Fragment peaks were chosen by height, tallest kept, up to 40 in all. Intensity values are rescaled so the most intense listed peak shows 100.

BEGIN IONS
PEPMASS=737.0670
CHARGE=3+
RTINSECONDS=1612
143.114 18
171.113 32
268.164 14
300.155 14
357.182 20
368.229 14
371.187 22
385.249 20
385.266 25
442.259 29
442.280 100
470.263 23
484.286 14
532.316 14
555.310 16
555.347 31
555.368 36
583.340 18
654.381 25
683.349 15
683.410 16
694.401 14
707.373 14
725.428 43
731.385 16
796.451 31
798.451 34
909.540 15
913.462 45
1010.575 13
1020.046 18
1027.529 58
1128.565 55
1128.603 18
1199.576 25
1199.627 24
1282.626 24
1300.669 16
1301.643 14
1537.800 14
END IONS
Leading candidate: AVADLIAAALTATNDDQLGPLR (99%)
Formula: C95H161N27O33
Monoisotopic mass: 2208.1750 Da
Backbone bonds with an ion: 17 of 21
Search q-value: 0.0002
Observed mass: 2208.179 Da
Residues the ladder does not order: A1-V2, A3-D4, P20-R22
Peak assignments:
mz,ion
442.280,y4
1027.529,y9
1128.565,y10
913.462,y8
725.428,b8
555.368,y5
798.451,y7
171.113,b2
796.451,b9
555.347,a6
654.381,b7
1282.626,y12-18
470.263,b5
357.182,b4
385.249,y3
583.340,b6
1020.046,y20^2+
683.410,y6
731.385,prec-17^3+
1300.669,y12
909.540,b10
300.155,internal ADL
707.373,y13^2+
368.229,y3-17
268.164,internal LGP
1537.800,y15-18
1010.575,b11

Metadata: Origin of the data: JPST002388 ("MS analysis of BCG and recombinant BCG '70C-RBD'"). Sample details: organism: Mycobacterium bovis BCG; medium: Sauton medium; extract: SDS-PAGE gel band, in-gel trypsin digest. Digested with trypsin. Instrument for these spectra: TripleTOF 5600.